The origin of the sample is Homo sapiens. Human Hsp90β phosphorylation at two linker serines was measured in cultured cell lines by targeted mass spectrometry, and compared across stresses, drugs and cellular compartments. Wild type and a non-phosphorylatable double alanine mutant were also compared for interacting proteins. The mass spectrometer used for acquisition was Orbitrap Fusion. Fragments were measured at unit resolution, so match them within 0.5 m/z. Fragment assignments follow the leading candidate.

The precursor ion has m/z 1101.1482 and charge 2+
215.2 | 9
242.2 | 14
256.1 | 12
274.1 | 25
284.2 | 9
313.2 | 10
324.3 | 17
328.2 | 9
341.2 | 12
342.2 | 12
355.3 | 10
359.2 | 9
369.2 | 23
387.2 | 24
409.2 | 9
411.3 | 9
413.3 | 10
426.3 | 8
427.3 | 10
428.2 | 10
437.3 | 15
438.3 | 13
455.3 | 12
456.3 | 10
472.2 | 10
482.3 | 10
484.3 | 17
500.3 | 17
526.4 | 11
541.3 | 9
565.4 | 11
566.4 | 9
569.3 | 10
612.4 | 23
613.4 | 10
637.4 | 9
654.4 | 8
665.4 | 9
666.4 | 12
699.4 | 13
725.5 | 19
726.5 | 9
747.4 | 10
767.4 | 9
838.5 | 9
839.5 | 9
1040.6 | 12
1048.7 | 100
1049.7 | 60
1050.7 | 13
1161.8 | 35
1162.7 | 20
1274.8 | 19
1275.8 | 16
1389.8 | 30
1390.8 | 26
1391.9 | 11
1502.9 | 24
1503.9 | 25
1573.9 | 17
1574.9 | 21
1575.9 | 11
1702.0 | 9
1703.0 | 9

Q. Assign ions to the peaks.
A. 284.2: y2 +EK(+8.01), 484.3: y4 +TV, 612.4: y5 +Q, 725.5: y6 +I, 838.5: y7 +L, 1048.7: y9 +PL, 1161.8: y10 +L, 1274.8: y11 +L, 1389.8: y12 +D, 1502.9: y13 +L, 1573.9: y14 +A, 1702.0: y15 +Q, 274.1: b3 +GDT, 387.2: b4 +L, 500.3: b5 +L, 699.4: b7 +QA, 1040.6: b10 +LDL, 256.1: b3-18, 369.2: b4-18, 482.3: b5-18, 359.2: a4, 472.2: a5, 613.4: y5 M+1, 726.5: y6 M+1, 1049.7: y9 M+1, 1162.7: y10 M+1, 1275.8: y11 M+1, 1390.8: y12 M+1, 1503.9: y13 M+1, 1703.0: y15 M+1

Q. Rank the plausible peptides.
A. GDTLLQALDLLPLLIQTVEK(+8.01) (confidence 0.99)